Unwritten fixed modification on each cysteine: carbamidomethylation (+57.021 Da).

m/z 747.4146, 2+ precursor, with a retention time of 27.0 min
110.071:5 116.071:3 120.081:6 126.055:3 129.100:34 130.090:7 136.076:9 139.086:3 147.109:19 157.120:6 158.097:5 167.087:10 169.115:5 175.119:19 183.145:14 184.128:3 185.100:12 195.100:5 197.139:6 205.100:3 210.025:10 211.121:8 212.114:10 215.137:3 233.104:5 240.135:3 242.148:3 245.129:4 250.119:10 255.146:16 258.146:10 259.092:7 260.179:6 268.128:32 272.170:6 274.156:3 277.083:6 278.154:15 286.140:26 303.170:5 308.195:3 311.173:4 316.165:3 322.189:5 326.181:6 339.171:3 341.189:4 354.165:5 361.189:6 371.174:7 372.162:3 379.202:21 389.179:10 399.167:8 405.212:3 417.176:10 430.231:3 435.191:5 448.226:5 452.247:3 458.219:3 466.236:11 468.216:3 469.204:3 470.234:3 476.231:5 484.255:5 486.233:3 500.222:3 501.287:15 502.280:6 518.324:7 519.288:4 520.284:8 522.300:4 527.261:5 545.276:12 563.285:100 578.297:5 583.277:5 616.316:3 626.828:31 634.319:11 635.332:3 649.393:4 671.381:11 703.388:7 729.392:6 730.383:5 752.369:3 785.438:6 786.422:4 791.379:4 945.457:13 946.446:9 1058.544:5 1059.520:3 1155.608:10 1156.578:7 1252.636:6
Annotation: 175.119 is y1+ | 484.255 is y4-NH3+ | 501.287 is y4+ | 578.297 is y10++ | 626.828 is y11++ | 671.381 is y6+ | 785.438 is y7+ | 945.457 is y8+ | 1058.544 is y9+ | 1155.608 is y10+ | 1252.636 is y11+
Peptide call: KLPPICNGLPTQR
Reliability: firm
Monoisotopic mass: 1492.8184 Da
Precursor mass error: -2.5 ppm
Matched intensity: 15%
Bond coverage: 8 of 12
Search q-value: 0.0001
Protein match: Thioredoxin-related transmembrane protein 2 (Tmx2, Q9D710)
Position in protein: 41-53
Species: Mus musculus

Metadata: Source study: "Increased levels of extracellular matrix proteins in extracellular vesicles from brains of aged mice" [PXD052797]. The sample material stems from Mus musculus. The sample: strain: C57BL/6J; material: brain extracellular vesicles. Proteins were cut into peptides with trypsin. Instrument used: Q Exactive HF.